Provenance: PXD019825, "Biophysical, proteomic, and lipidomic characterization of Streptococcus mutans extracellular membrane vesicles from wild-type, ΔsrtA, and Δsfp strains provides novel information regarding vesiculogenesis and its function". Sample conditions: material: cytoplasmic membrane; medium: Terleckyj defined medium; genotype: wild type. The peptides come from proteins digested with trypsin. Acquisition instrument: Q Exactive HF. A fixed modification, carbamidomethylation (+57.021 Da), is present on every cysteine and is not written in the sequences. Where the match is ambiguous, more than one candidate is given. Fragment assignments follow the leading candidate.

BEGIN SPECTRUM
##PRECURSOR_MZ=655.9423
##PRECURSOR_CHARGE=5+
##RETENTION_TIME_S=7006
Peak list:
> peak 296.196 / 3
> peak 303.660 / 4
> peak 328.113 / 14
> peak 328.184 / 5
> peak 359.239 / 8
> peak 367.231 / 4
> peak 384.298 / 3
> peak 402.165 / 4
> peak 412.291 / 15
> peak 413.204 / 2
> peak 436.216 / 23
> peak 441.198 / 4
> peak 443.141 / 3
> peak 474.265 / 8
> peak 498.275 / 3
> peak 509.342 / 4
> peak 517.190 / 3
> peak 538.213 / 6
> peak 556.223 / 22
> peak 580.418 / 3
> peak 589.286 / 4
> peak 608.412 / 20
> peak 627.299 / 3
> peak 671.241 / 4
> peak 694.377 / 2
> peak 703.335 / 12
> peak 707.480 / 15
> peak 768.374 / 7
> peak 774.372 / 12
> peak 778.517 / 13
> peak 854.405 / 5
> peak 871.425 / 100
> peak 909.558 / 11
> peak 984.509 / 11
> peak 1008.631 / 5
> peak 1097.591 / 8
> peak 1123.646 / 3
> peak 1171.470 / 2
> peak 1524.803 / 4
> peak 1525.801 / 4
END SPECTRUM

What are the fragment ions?
359.239 (y_3), 474.265 (y_4), 703.335 (y_6), 774.372 (y_7), 871.425 (y_8), 436.216 (y_8++), 984.509 (y_9), 1097.591 (y_10), 412.291 (b_4), 509.342 (b_5), 608.412 (b_6), 707.480 (b_7), 778.517 (b_8), 909.558 (b_9), 1008.631 (b_10), 1123.646 (b_11), 1524.803 (b_15), 854.405 (y_8-NH3), 296.196 (b_6-NH3++), 384.298 (a_4), 580.418 (a_6), 328.113 (int. DPD), 328.184 (int. IDV), 367.231 (int. GIPV), 441.198 (int. PDDI), 443.141 (int. DPDD), 498.275 (int. PVVAM), 556.223 (int. PDDID), 1525.801 (b_15 isotope)

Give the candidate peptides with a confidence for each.
KLGIPVVAMVDTNADPDDIDVIIPANDDAIR (confidence 99%)

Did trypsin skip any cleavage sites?
Number missed: 1, directly after K1.

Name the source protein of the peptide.
Small ribosomal subunit protein uS2 (rpsB, Q8DS11), residues 178 to 208.

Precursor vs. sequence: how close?
Calc. m/z 655.9424, error -0.1 ppm.